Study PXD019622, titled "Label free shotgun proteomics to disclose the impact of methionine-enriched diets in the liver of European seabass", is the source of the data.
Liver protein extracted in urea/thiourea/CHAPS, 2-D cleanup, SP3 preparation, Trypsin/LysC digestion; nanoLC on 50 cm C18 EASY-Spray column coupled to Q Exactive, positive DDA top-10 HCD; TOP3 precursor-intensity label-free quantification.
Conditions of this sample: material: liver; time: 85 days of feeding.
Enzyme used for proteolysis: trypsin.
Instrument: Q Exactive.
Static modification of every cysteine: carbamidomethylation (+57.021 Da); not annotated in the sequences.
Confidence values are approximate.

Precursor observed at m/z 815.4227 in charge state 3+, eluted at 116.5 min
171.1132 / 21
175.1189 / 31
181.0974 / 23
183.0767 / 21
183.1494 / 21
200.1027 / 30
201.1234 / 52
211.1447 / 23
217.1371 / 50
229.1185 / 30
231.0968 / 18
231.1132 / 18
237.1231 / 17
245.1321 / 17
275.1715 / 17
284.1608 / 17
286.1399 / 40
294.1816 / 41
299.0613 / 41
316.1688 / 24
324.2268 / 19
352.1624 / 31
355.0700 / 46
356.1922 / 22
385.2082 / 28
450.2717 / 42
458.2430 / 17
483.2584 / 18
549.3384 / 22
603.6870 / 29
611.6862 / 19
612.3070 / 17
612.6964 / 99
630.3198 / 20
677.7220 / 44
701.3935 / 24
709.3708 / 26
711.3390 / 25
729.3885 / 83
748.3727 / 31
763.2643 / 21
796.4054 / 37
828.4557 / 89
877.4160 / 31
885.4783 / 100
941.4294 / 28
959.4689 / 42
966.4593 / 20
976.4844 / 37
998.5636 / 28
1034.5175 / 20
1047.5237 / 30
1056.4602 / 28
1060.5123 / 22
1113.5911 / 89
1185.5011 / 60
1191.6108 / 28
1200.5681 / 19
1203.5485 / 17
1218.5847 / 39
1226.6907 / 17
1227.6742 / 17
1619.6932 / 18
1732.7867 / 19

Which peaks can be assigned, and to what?
mz,ion
294.18,y2 +FK
450.27,y4 +GV
549.34,y5 +V
275.17,y5^2
709.37,y6 +C
796.41,y7 +S
959.47,y8 +Y
1060.51,y9 +T
1218.58,y11 +GT
630.32,b6
729.39,b7 +V
828.46,b8 +V
885.48,b9 +G
998.56,b10 +I
1113.59,b11 +D
1200.57,y11-H2O
612.31,b6-H2O
356.19,b7-H2O^2
701.39,a7
286.14,internal GID
385.21,internal VGID

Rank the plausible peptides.
RESVGTVVGIDLGTTYSCVGVFK
P(correct): 0.99
Other candidates: none